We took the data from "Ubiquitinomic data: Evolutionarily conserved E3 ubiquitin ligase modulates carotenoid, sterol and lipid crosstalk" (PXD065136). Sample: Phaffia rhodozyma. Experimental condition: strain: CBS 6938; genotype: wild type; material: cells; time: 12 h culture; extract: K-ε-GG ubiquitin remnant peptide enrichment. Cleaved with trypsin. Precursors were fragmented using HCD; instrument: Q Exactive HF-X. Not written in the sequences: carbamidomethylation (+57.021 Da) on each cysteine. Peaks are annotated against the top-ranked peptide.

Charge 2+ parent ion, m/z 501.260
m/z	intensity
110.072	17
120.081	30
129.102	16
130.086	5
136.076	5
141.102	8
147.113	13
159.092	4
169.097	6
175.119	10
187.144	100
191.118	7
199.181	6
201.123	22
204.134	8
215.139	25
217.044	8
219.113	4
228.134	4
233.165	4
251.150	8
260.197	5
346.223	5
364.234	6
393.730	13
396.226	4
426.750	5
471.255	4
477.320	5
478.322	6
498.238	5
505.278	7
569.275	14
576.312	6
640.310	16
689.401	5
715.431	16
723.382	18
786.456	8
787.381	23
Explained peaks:
y1 147.113
y2 204.134
y4 498.238
y5 569.275
y6 640.310
y7 787.381
b2 215.139
y1-H2O 129.102
y1-NH3 130.086
y5-CH4SO 505.278
y6-CH4SO 576.312
y7-CH4SO 723.382
a2 187.144
int. FA-CO 191.118
int. FA 219.113
immonium F 120.081
Top candidate: TLFAAFM[Oxidation]GK
ID confidence: 0.99
Elemental formula: C47H72N10O12S
Matched intensity: 62%
Bond coverage: 6 of 8
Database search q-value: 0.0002
Taxon: Phaffia rhodozyma
Order not fixed by the main ion series: T1-L2, F6-M7